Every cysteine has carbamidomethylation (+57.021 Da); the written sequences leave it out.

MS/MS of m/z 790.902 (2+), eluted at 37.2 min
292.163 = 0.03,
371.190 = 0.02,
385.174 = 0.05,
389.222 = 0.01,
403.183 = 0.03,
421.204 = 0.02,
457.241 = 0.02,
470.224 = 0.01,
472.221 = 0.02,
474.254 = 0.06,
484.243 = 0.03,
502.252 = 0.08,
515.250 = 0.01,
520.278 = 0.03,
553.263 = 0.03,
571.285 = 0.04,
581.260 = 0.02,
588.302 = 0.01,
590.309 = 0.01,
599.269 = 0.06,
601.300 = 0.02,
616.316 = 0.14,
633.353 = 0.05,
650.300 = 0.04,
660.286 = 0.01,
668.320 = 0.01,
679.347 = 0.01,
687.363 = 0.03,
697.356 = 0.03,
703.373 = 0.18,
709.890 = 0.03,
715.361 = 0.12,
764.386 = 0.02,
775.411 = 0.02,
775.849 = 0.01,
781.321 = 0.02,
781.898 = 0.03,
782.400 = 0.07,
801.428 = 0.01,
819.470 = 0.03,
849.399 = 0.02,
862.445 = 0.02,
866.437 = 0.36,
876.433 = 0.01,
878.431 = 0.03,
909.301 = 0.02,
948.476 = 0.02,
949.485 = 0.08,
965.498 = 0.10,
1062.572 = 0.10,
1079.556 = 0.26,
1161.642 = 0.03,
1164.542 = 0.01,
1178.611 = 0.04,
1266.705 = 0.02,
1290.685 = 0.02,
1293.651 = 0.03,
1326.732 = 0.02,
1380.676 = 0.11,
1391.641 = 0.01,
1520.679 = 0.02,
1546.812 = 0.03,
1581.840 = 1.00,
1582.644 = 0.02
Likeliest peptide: SLSDVNVYSIDNVR
Confidence: very strong, 99%
PTMs: none | Matched intensity: 43% | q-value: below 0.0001 | Precursor neutral mass: 1579.789 Da | Order not fixed by the main ion series: S1-L2, S9-R14
Fragment assignments: 385.174: b4-H2O | 403.183: b4 | 474.254: y8-H2O²⁺ | 484.243: b5-H2O | 502.252: b5 | 599.269: b6-NH3 | 687.363: a7 | 697.356: b7-H2O | 703.373: y6 | 715.361: b7 | 781.898: parent-H2O²⁺ | 849.399: y7-NH3 | 866.437: y7 | 878.431: b8 | 948.476: y8-NH3 | 965.498: y8 | 1079.556: y9 | 1178.611: y10 | 1293.651: y11 | 1380.676: y12
Likely co-fragmented peptide: YKEVLSVLESATDK (2+, m/z 791.43): 292.163: b2 | 520.278: b4 | 650.300: y6 | 949.485: y9 | 1062.572: y10 | 1161.642: y11 | 1290.685: y12

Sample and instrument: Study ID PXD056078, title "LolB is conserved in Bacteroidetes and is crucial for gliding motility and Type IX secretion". Organism of origin: Flavobacterium johnsoniae. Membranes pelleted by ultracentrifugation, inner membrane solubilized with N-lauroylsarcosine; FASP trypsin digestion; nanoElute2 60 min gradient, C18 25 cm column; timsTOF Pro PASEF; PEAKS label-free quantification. Proteins were proteolysed with trypsin. Instrument = timsTOF Pro.